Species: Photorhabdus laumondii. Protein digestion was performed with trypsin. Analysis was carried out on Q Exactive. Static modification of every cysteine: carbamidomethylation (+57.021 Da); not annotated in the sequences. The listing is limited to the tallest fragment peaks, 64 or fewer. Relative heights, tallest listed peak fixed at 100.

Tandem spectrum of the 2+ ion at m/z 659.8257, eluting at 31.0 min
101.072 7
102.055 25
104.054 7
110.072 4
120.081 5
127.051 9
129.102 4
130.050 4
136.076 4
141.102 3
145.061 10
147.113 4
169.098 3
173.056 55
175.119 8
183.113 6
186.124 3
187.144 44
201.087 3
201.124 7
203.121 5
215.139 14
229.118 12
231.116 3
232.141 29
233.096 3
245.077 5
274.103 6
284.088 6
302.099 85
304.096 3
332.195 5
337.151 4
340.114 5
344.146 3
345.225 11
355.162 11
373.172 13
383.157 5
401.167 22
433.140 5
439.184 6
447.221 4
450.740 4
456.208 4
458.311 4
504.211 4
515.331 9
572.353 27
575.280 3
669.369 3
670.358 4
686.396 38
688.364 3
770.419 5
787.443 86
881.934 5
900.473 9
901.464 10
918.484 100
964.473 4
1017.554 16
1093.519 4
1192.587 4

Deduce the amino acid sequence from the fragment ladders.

The precursor appears at m/z 659.8257 with charge 2+; its neutral mass is 1317.637 Da.

y-ion series, C-terminus onward, starting at 19.018 (water plus a proton):
y1 175.119: +156.101 = R
y2 232.141: +57.022 = G
y3 345.225: +113.084 = L/I
y4 458.311: +113.086 = L/I
y5 515.331: +57.020 = G
y6 572.353: +57.022 = G
y7 686.396: +114.043 = N
y8 787.443: +101.047 = T
y9 918.484: +131.041 = M
y10 1017.554: +99.070 = V
Difference between MH+ and the last y ion: 301.09 = a mass that would fit D + W

b series read N-terminus first; origin at a proton (1.007):
b2 173.056: +172.049 = a mass that would fit D + G
b3 302.099: +129.043 = E
b4 401.167: +99.068 = V

Sequence with mass gaps: [gap 172.049]EVMTNGGLLGR. Leu and Ile weigh the same, so both are written L.

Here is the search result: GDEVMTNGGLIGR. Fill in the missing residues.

Gap 172.049 -> GD (172.048)
The whole peptide comes to 1317.635 Da, against 1317.637 measured.

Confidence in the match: confident
What each peak is:
- Imm-E, 102.055
- Imm-M, 104.054
- a(2), 145.061
- b(2), 173.056
- y(1), 175.119
- int. EV-28, 201.124
- int. VM-28, 203.121
- int. EV, 229.118
- int. VM, 231.116
- y(2), 232.141
- int. MT, 233.096
- int. DE, 245.077
- a(3), 274.103
- b(3)-18, 284.088
- b(3), 302.099
- int. DEV, 344.146
- y(3), 345.225
- a(4), 373.172
- b(4)-18, 383.157
- b(4), 401.167
- y(9)-18^2, 450.740
- y(4), 458.311
- y(5), 515.331
- y(6), 572.353
- y(7)-17, 669.369
- y(7), 686.396
- y(8)-17, 770.419
- y(8), 787.443
- y(9)-18, 900.473
- y(9)-17, 901.464
- y(9), 918.484
- y(10), 1017.554